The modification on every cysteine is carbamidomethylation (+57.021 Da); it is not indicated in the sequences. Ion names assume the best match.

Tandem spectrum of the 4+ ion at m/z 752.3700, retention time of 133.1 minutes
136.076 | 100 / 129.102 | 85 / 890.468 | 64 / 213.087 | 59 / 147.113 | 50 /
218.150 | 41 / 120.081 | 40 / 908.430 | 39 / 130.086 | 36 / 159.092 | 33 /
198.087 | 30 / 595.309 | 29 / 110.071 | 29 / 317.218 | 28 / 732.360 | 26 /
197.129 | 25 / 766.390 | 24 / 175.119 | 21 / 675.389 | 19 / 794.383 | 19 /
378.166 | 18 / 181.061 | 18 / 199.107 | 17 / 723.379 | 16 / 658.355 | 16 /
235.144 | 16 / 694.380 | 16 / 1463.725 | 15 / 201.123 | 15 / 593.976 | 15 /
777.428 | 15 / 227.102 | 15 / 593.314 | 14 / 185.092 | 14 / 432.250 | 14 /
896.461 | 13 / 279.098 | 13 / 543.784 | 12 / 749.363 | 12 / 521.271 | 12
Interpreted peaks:
m/z 147.11: y1 +K
m/z 218.15: y2 +A
m/z 317.22: y3 +V
m/z 432.25: y4 +D
m/z 595.31: y5 +Y
m/z 694.38: y6 +V
m/z 777.43: y13++
m/z 890.47: y15++ +PE
m/z 593.98: y15+++
m/z 908.43: y23+++
m/z 129.10: y1-H2O
m/z 130.09: y1-NH3
m/z 201.12: y2-NH3
m/z 185.09: internal-PD-CO
m/z 199.11: internal-PE-CO
m/z 213.09: internal-PD
m/z 227.10: internal-PE
m/z 279.10: internal-YD
m/z 378.17: internal-VYD
m/z 723.38: internal-PDPEKR
m/z 136.08: Y immonium
Likeliest peptide: [+42.0106]-QLVNMCINPDPEKRPDVTYVYDVAK
Confidence: 90%
Alternatives: none
Modified residues: acetylation on the N-terminus | Formula: C132H208N34O42S2 | Calculated monoisotopic mass: 3005.4627 Da | Precursor mass error: -3.9 ppm | Intensity explained: 64% | Bonds covered: 9 of 24 | Protein: Serine/threonine-protein kinase Nek7 (NEK7, Q8TDX7) | Residues: 269-293 | Order not fixed by the main ion series: Q1-L2, V3-D10, P11-E12, K13-Y19

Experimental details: Sample origin: Homo sapiens. Conditions of this sample: material: peripheral blood mononuclear cells; treatment: untreated control; extract: cytoplasmic proteins; method: LC-MS/MS, Q Exactive. Protein digestion was performed with trypsin. Ions fragmented via HCD.